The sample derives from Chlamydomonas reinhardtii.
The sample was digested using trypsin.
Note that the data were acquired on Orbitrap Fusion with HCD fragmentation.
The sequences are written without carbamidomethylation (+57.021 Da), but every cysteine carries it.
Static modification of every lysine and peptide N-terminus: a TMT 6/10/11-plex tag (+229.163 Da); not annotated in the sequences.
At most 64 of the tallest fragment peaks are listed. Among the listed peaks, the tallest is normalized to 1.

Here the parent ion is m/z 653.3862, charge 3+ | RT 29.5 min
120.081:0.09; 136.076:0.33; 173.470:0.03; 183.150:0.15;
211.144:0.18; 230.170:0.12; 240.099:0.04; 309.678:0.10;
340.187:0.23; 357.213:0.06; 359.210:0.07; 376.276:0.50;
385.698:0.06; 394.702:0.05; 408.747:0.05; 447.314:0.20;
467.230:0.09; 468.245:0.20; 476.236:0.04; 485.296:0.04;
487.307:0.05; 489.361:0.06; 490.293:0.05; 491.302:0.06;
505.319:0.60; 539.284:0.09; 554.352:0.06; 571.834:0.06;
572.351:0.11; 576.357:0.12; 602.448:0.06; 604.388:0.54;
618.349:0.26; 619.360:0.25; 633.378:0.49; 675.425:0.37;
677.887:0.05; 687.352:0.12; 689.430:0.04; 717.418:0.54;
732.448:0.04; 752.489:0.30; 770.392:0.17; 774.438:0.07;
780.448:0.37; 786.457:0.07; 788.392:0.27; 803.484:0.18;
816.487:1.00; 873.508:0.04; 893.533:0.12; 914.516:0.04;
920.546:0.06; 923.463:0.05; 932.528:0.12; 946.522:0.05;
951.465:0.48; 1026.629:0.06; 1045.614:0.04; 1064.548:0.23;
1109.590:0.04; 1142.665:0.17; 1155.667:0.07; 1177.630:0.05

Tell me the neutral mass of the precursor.
Evaluating 3 × (m/z − 1.00728) gives 1957.137 Da.

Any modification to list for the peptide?
Yes: oxidation on M1.

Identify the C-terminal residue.
Lysine, symbol K.

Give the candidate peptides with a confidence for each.
M(ox)LQVVPLEQAVEK - firm

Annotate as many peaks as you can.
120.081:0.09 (?); 136.076:0.33 (?); 173.470:0.03 (?); 183.150:0.15 (internal-PL-CO);
211.144:0.18 (internal-PL); 230.170:0.12 (tag ion); 240.099:0.04 (?); 309.678:0.10 (?);
340.187:0.23 (internal-PLE); 357.213:0.06 (?); 359.210:0.07 (?); 376.276:0.50 (y1);
385.698:0.06 (?); 394.702:0.05 (?); 408.747:0.05 (?); 447.314:0.20 (?);
467.230:0.09 (?); 468.245:0.20 (internal-PLEQ); 476.236:0.04 (?); 485.296:0.04 (?);
487.307:0.05 (y2-H2O); 489.361:0.06 (?); 490.293:0.05 (b2); 491.302:0.06 (?);
505.319:0.60 (y2); 539.284:0.09 (internal-PLEQA); 554.352:0.06 (b3-CH4SO); 571.834:0.06 (y8++);
572.351:0.11 (?); 576.357:0.12 (?); 602.448:0.06 (?); 604.388:0.54 (y3);
618.349:0.26 (b3); 619.360:0.25 (?); 633.378:0.49 (?); 675.425:0.37 (y4);
677.887:0.05 (?); 687.352:0.12 (?); 689.430:0.04 (?); 717.418:0.54 (b4);
732.448:0.04 (?); 752.489:0.30 (b5-CH4SO); 770.392:0.17 (?); 774.438:0.07 (?);
780.448:0.37 (?); 786.457:0.07 (y5-NH3); 788.392:0.27 (?); 803.484:0.18 (y5);
816.487:1.00 (b5); 873.508:0.04 (?); 893.533:0.12 (?); 914.516:0.04 (y6-H2O);
920.546:0.06 (?); 923.463:0.05 (?); 932.528:0.12 (y6); 946.522:0.05 (?);
951.465:0.48 (?); 1026.629:0.06 (b7); 1045.614:0.04 (y7); 1064.548:0.23 (?);
1109.590:0.04 (?); 1142.665:0.17 (y8); 1155.667:0.07 (b8); 1177.630:0.05 (?)

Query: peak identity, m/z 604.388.
Identity of m/z 604.388: y3 - the last 3 residues (VEK), charge 1+.